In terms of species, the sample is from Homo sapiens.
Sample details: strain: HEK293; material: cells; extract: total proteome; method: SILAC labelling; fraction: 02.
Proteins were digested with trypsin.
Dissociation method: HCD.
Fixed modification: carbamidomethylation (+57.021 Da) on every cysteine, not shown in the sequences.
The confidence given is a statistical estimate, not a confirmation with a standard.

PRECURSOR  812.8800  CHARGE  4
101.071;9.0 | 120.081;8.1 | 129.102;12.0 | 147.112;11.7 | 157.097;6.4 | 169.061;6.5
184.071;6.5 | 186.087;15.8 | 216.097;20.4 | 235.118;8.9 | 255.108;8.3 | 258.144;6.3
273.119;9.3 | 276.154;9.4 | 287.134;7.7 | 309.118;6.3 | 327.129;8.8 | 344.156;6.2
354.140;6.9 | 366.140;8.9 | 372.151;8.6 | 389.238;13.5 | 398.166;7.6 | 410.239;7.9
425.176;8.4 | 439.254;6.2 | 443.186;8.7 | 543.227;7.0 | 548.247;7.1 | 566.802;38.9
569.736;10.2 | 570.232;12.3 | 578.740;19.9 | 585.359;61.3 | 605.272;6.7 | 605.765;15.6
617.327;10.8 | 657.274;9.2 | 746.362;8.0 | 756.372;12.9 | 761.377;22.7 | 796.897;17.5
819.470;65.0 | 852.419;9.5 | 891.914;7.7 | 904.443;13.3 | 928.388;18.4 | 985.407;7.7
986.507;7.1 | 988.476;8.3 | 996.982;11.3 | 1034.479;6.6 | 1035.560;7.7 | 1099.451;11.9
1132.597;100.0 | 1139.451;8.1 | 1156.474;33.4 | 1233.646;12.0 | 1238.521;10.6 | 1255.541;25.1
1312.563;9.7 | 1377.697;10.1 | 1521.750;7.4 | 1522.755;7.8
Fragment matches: y1 +K = 147.112; y2 +E = 276.154; y3 +L = 389.238; y5 +PV = 585.359; y7 +PH = 819.470; y7²⁺ = 410.239; y10 +PSE = 1132.597; y10²⁺ = 566.802; y11 +T = 1233.646; y11²⁺ = 617.327; y13 +GS = 1377.697; y15 +GS = 1521.750; y15²⁺ = 761.377; y16²⁺ +A = 796.897; y18²⁺ +SQ = 904.443; y20²⁺ +GQ = 996.982; b6 = 543.227; b7 +N = 657.274; b10 +GVD = 928.388; b11 +G = 985.407; b12 +N = 1099.451; b13 +G = 1156.474; b13²⁺ = 578.740; b14 +V = 1255.541; b15 +G = 1312.563; y1-H2O = 129.102; y2-H2O = 258.144; y17-NH3²⁺ = 852.419; y20-NH3²⁺ = 988.476; b3-H2O = 184.071; b13-NH3 = 1139.451; b13-H2O²⁺ = 569.736; b13-NH3²⁺ = 570.232; b14-NH3 = 1238.521; int GV = 157.097; int GQ = 186.087; int QS = 216.097; int PH = 235.118; int GQS-H2O = 255.108; int GQS = 273.119; int SQA = 287.134; int QSQ = 344.156; int PVLE = 439.254; int PSEPH = 548.247; imm(Q) = 101.071; imm(F) = 120.081; y15+i = 1522.755
Potential peptides: {"GSGFGHNGVDGNGVGQSQAGSGSTPSEPHPVLEK as its M+1 isotope": "good"}
Modified residues: none
Chemical formula: C135H207N43O51
Theoretical neutral mass: 3246.4926 Da
Share of listed intensity explained: 84%
From protein: YTH domain-containing family protein 2 (YTHDF2, Q9Y5A9)
Residues: 358-391
Organism: Homo sapiens
Residues whose order the peaks leave open: G1-H6, G8-D10, S17-Q18, G20-S21, G22-S23, P25-E27, P28-H29, P30-V31